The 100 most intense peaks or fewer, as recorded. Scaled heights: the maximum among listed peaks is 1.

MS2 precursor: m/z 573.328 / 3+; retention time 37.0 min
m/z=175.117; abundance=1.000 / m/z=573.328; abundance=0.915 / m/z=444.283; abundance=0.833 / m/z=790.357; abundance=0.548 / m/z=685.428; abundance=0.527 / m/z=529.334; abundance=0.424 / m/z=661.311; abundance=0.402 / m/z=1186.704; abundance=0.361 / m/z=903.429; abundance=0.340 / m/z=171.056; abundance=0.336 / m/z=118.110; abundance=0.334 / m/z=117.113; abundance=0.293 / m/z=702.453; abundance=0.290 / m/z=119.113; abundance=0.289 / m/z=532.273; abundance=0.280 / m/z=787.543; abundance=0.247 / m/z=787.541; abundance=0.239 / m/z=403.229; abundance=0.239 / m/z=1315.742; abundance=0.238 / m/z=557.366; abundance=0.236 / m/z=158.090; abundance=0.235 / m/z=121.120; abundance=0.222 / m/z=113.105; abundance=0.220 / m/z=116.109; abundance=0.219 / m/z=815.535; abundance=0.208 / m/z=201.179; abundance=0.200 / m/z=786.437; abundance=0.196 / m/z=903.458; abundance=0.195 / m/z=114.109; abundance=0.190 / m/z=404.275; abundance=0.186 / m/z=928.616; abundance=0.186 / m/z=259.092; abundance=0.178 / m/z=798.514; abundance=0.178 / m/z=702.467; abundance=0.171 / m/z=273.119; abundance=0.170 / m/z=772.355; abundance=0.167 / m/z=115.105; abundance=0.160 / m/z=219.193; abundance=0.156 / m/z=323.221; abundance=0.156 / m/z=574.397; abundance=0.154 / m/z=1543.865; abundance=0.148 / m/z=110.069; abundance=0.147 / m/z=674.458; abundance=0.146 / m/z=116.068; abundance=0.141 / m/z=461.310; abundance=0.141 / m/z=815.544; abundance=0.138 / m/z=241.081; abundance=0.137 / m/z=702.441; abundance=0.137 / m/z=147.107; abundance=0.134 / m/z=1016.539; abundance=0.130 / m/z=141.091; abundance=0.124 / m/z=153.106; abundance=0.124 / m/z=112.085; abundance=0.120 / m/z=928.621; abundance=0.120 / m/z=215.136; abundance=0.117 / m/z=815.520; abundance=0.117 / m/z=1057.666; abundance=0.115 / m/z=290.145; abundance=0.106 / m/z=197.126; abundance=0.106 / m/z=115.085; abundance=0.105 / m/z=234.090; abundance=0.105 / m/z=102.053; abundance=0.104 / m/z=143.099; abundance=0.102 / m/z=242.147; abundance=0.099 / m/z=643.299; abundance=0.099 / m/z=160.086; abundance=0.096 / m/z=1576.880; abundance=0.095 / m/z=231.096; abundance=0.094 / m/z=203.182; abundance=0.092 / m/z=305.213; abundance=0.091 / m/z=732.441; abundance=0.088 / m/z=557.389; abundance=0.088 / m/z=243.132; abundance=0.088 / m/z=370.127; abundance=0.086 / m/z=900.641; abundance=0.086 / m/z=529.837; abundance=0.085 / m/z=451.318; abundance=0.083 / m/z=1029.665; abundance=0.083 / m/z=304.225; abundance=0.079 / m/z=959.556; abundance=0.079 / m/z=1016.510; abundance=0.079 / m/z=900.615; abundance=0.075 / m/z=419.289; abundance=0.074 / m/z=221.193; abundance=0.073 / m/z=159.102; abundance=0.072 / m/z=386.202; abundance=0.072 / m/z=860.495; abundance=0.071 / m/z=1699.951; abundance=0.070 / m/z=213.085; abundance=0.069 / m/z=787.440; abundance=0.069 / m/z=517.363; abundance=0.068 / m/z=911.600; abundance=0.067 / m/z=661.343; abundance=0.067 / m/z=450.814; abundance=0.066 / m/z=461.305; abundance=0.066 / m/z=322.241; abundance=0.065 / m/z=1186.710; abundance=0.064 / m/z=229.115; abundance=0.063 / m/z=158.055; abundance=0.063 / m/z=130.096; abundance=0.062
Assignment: (itraq8)-RIQLLEEELDR
Confidence: 0.99
Not ruled out: none close
Formula: C67[13C]7H128N21[15N]O24
Explained intensity: 60%
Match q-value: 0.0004
Organism: Mus musculus
Residues whose order the peaks leave open: I2-Q3
Ion assignments:
m/z 175.117: y1
m/z 290.145: y2
m/z 403.229: y3
m/z 532.273: y4
m/z 661.311: y5
m/z 790.357: y6
m/z 903.429: y7
m/z 1016.539: y8
m/z 461.310: b1
m/z 702.453: b3
m/z 815.544: b4
m/z 928.621: b5
m/z 1057.666: b6
m/z 529.334: b6²⁺
m/z 1186.710: b7
m/z 1315.742: b8
m/z 1543.865: b10
m/z 158.090: y1-NH3
m/z 273.119: y2-NH3
m/z 386.202: y3-NH3
m/z 643.299: y5-H2O
m/z 772.355: y6-H2O
m/z 557.366: b2-NH3
m/z 685.428: b3-NH3
m/z 798.514: b4-NH3
m/z 911.600: b5-NH3
m/z 674.458: a3
m/z 787.543: a4
m/z 1029.665: a6
m/z 573.328: p³⁺
m/z 215.136: internal LE-CO
m/z 231.096: internal EE-CO
m/z 241.081: internal EE-H2O
m/z 242.147: internal IQ
m/z 243.132: internal LE
m/z 259.092: internal EE
m/z 112.085: Imm-R-NH3
m/z 305.213: whole tag
m/z 113.105: reporter
m/z 114.109: reporter
m/z 115.105: reporter
m/z 116.109: reporter
m/z 117.113: reporter
m/z 118.110: reporter
m/z 119.113: reporter
m/z 121.120: reporter
m/z 529.837: b6²⁺+i

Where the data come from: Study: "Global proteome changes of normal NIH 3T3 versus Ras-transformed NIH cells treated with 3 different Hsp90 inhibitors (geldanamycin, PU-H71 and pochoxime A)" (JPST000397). The sample was obtained from Mus musculus. Sample conditions: material: cultured fibroblast cells; time: 24 h treatment; medium: DMEM with 10% fetal bovine serum; mixed in run: normal NIH-3T3 and Ras-transformed NIH-3T3 cells treated with vehicle (DMSO), geldanamycin, PU-H71 or pochoxime A. Proteolysis was carried out with trypsin. Spectra from TripleTOF 5600.